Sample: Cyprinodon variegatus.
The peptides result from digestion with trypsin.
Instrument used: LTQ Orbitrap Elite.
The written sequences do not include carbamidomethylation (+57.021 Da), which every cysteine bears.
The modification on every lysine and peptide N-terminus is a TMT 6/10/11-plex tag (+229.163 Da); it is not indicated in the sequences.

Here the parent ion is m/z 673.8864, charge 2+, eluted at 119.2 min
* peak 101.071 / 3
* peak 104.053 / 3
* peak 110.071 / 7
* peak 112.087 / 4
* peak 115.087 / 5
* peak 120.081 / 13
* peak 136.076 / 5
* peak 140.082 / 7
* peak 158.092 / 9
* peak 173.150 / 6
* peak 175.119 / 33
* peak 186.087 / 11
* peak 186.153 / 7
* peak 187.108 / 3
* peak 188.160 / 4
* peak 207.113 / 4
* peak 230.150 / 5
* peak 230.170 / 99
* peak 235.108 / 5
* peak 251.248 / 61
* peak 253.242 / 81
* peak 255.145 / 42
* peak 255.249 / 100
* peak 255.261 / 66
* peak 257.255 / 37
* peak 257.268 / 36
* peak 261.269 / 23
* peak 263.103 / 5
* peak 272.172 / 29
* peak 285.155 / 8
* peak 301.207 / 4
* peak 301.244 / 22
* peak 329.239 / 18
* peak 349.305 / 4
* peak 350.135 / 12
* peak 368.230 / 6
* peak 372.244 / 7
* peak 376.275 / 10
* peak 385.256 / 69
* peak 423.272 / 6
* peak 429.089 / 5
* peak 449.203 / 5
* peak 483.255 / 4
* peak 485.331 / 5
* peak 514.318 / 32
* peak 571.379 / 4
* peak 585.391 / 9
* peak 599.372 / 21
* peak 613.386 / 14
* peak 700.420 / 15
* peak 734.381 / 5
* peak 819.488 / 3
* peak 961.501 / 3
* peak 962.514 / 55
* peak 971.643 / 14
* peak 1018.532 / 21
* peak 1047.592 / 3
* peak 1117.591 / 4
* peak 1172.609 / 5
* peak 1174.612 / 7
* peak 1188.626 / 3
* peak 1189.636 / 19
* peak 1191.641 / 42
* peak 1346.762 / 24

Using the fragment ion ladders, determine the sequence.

Precursor at m/z 673.8864 and 2+, hence neutral mass 1345.758 Da.

y-ion series, C-terminus onward, starting at 19.018 (water plus a proton):
y1 175.119: +156.101 = R
y2 272.172: +97.053 = P
y3 385.256: +113.084 = L/I
y 734.381: +349.125 = a gap that fits W + Y (order open)
y 1018.532: +284.151 = a gap that fits Q + R (order open)
Last y ion to MH+: 328.23 = V with the terminal +229.16

The b series goes from the N-terminus, and its starting value is a proton (1.007):
b1 329.239: +328.232 = V with the terminal +229.16
b3 514.318: +185.079 = a gap that fits A + N, or G + Q (order open)
b4 613.386: +99.068 = V
b5 700.420: +87.034 = S
b7 962.514: +262.094 = a gap that fits D + F, or M + M (order open)
The gap from the last b ion to the whole peptide (MH+, less water) is 366.24, which corresponds to residues left unassigned

From these steps alone: V[gap 185.079]VS[gap 262.094]LPR. Leu and Ile weigh the same, so both are written L.

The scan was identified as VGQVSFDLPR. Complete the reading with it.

The gap of 185.079 is GQ, calculated 185.080.
The gap of 262.094 is FD, calculated 262.095.
Total: 1345.756 Da calculated, 1345.758 Da from the precursor.

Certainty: 0.99
Peaks accounted for:
mz,ion
230.170,intact tag
385.256,y3
962.514,b7
255.145,y2-NH3
175.119,y1
514.318,b3
272.172,y2
1346.762,precursor
301.244,a1
1018.532,y9
329.239,b1
700.420,b5
613.386,b4
120.081,imm(F)
350.135,int SFD
585.391,a4
158.092,y1-NH3
285.155,int GQV
368.230,y3-NH3
734.381,y6
449.203,int VSFD
483.255,y4-NH3
112.087,imm(R-NH3)
101.071,imm(Q)